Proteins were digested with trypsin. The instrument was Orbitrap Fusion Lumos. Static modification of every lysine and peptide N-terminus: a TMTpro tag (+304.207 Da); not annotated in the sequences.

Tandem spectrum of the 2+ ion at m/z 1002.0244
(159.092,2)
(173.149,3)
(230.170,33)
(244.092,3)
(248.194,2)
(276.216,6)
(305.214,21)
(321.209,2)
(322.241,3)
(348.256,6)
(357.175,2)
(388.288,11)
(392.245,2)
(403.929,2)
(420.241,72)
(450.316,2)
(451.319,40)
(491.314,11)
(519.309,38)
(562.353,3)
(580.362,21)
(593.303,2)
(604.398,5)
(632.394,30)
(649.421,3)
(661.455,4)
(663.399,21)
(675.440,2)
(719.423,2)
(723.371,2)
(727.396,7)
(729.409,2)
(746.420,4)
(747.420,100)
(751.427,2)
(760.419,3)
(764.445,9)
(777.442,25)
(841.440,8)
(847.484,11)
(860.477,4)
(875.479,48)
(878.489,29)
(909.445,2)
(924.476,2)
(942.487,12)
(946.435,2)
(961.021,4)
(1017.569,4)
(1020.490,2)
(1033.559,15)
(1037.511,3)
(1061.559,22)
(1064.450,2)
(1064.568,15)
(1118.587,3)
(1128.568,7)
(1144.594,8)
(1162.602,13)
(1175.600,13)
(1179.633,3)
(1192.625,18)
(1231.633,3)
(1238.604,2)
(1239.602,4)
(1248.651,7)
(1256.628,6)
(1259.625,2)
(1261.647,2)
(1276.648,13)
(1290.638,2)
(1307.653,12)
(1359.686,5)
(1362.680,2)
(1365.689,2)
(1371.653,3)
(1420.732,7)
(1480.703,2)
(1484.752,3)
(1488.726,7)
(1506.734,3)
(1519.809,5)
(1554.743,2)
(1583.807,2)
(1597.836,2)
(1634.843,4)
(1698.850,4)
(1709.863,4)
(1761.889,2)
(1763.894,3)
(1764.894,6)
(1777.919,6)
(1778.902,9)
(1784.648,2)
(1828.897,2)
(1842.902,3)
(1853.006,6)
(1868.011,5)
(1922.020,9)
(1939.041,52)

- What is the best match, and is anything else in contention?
  - DVLDQWTNM(+15.99)EK [99%]

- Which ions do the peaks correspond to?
  747.420 is b4 | 420.241 is b1 | 875.479 is b5 | 451.319 is y1 | 519.309 is b2 | 632.394 is b3 | 878.489 is y5-64 | 777.442 is y4-64 | 1061.559 is b6 | 663.399 is y3-64 | 580.362 is y2 | 305.214 is tag ion | 1192.625 is y7-64 | 1064.568 is y6-64 | 1033.559 is a6 | 1276.648 is b8 | 1162.602 is b7 | 942.487 is y5 | 1307.653 is y8-64 | 491.314 is a2 | 847.484 is a5 | 841.440 is y4 | 1144.594 is b7-18 | 1248.651 is a8 | 1128.568 is y6 | 727.396 is y3 | 1488.726 is b10-64 | 1420.732 is y9-64 | 1256.628 is y7 | 604.398 is a3 | 1519.809 is y10-64 | 1359.686 is b9-64 | 1239.602 is y7-17 | 562.353 is y2-18 | 1371.653 is y8 | 244.092 is internal-DQ | 719.423 is a4 | 1259.625 is b8-17 | 357.175 is internal-LDQ | 924.476 is y5-18 | 729.409 is b4-18 | 392.245 is a1 | 1583.807 is y10 | 159.092 is imm(W)

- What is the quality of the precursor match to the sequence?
  Computed m/z 1002.0236, giving +0.8 ppm error.

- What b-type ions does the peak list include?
  b1, b2, b3, b4, b5, b6, b7 and b8.